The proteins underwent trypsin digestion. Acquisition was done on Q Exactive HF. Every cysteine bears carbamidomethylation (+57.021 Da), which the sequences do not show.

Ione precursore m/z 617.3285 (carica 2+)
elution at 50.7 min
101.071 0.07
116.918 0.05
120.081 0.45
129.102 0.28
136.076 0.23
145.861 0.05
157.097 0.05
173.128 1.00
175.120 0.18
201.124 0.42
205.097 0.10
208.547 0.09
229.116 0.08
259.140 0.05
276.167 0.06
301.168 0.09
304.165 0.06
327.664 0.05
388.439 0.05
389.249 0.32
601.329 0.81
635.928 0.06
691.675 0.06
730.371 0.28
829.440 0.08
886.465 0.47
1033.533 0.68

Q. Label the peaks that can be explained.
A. 175.120 = y1 +R, 276.167 = y2 +T, 389.249 = y3 +L, 601.329 = y5 +PD, 301.168 = y5^2+, 829.440 = y7 +VE, 886.465 = y8 +G, 1033.533 = y9 +F, 201.124 = b2 +TV, 730.371 = b7, 259.140 = y2-NH3, 173.128 = a2, 129.102 = int. GV-CO, 157.097 = int. GV, 205.097 = int. FG, 304.165 = int. VFG, 120.081 = Imm-F

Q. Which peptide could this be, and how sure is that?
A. TVFGVEPDLTR
Confidence: almost certain

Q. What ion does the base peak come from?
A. Ion a2 is the peak at m/z 173.128: the first 2 residues (TV), charge 1+, minus CO.

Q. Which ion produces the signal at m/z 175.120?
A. For m/z 175.120, the assignment is y1: the last residue (R), charge 1+.

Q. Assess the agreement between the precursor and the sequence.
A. Referenced to the computed m/z of 617.3273, the error is +1.9 ppm.

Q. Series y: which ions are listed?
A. y1, y2, y3, y5, y7, y8 and y9.